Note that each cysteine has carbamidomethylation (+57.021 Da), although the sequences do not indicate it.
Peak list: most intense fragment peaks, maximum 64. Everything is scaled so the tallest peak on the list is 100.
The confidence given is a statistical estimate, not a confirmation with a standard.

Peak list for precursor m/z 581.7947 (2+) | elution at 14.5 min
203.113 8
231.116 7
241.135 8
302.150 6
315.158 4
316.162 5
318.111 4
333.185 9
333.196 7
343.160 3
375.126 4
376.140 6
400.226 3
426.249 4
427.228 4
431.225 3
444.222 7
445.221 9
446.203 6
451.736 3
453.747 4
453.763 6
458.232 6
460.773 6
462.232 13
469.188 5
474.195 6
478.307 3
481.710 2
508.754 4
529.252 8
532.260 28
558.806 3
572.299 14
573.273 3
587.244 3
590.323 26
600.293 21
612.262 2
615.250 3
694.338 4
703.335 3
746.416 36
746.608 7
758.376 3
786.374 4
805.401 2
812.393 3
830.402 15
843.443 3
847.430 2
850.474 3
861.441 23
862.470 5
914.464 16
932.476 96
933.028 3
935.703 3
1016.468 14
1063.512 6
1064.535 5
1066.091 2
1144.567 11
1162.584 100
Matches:
  VMADGVKEWK, high, 99%
Mods: none
Backbone bonds with an ion: 9 of 9
Precursor neutral mass: 1161.575 Da
Explained peaks:
b2	231.116
b3	302.150
y2-NH3	316.162
internal-MAD	318.111
y2	333.196
internal-ADGV	343.160
y7²⁺	431.225
y3-H2O	444.222
a5	446.203
y8-NH3²⁺	458.232
y3	462.232
b5	474.195
b9²⁺	508.754
y9²⁺	532.260
b6	573.273
y4	590.323
y6	746.416
b8-H2O	812.393
b8	830.402
y7-H2O	843.443
y7	861.441
y8-H2O	914.464
y8	932.476
b9	1016.468
y9	1063.512
parent	1162.584

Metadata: The protein sample was treated with trypsin for digestion.